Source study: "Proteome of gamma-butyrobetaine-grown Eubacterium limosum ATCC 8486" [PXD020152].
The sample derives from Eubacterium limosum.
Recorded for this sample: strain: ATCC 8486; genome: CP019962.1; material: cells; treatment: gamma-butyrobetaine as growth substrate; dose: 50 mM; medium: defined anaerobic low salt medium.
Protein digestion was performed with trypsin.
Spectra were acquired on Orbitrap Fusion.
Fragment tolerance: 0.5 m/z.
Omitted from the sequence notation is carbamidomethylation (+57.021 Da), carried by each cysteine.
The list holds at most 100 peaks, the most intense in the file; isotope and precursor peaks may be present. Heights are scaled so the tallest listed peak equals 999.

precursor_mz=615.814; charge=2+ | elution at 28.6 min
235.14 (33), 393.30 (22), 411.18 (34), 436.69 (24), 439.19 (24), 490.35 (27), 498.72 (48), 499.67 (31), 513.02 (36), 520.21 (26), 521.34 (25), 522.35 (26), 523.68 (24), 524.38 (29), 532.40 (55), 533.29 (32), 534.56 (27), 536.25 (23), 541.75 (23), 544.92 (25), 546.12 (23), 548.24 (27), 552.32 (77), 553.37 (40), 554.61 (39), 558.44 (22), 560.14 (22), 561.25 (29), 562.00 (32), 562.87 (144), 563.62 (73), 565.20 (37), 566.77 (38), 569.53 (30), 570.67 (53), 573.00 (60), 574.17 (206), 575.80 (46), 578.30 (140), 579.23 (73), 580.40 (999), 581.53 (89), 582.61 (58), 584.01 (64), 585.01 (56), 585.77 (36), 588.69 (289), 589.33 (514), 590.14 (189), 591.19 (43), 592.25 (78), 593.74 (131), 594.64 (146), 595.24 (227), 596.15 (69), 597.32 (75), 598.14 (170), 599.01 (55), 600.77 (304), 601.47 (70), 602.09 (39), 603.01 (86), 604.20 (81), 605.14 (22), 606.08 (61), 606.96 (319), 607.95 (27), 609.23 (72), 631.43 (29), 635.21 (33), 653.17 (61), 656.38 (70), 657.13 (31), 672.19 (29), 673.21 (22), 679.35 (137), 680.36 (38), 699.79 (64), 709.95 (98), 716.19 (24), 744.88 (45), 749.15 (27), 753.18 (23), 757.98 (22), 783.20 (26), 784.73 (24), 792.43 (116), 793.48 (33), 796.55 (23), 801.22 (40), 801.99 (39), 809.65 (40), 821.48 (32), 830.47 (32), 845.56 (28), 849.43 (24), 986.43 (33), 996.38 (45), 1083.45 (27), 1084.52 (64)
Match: AYGFLTGQVM(+15.99)K
Estimated probability: 99%
Competing matches: n/a
Elemental formula: C56H87N13O16S | Monoisotopic mass: 1229.6114 Da | Explained intensity: 28% | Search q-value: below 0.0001
Assigned peaks:
  393.30 y3 +VM(+15.99)K
  578.30 y5 +GQ
  679.35 y6 +T
  792.43 y7 +L
  580.40 y10 2+ +YGF
  235.14 b2 +AY
  439.19 b4 +GF
  552.32 b5 +L
  1084.52 b10
  561.25 y5-NH3
  821.48 b8-NH3
  411.18 a4
  606.96 prec-H2O 2+
  680.36 y6 13C
  793.48 y7 13C